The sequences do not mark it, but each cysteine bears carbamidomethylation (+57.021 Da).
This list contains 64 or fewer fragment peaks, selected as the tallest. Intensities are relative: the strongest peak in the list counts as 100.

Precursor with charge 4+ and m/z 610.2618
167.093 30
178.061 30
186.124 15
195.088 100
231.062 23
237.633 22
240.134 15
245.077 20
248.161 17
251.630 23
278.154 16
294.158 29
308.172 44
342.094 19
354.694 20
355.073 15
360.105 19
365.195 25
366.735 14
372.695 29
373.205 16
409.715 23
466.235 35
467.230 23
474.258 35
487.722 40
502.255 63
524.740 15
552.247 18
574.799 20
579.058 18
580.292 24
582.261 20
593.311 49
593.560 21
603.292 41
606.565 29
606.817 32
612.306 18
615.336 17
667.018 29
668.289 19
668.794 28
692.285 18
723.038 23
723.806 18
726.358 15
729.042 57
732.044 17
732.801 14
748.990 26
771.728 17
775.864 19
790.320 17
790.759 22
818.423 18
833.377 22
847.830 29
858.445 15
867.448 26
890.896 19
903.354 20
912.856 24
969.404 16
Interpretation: GHVAHLEDDEGDDDDSKHSTMK
Chance of being right: 0.99
Formula: C97H148N30O42S | Precursor mass error: +3.8 ppm | Explained intensity: 55% | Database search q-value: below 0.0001 | Protein match: Mitogen-activated protein kinase kinase kinase kinase 3 (Map4k3, Q99JP0) | Position in protein: 407-428 | Protein's organism: Mus musculus | Order taken from the database: G1-H2, G11-D12, S16-K17, S19-T20, M21-K22
Ions assigned: 167.093: a2 | 195.088: b2 | 231.062: internal-DD | 245.077: internal-ED | 251.630: b5^2 | 278.154: y2 | 294.158: b3 | 308.172: b6^2 | 342.094: internal-EDD-H2O | 360.105: internal-EDD | 365.195: b4 | 372.695: b7^2 | 409.715: y7^2 | 466.235: y4 | 467.230: y8^2 | 474.258: a5 | 487.722: b9^2 | 502.255: b5 | 524.740: y9^2 | 552.247: b10^2 | 582.261: y10^2 | 603.292: y5 | 615.336: b6 | 668.289: y12^2 | 668.794: y12^2 iso1 | 723.806: y13-H2O^2 | 726.358: b7-H2O | 732.801: y13^2 | 790.320: y14^2 | 818.423: y7 | 847.830: y15^2 | 903.354: y16-H2O^2

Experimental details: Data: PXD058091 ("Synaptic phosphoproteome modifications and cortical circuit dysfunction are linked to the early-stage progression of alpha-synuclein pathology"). Origin (species): Mus musculus. Sample conditions: strain: C57; material: sensorimotor cortex homogenate; treatment: alpha-synuclein preformed fibrils; time: 3 months post-injection; extract: phosphopeptide enrichment (PolyMAC). Digestion was done with trypsin. MS instrument: Orbitrap Fusion Lumos | fragmentation: HCD.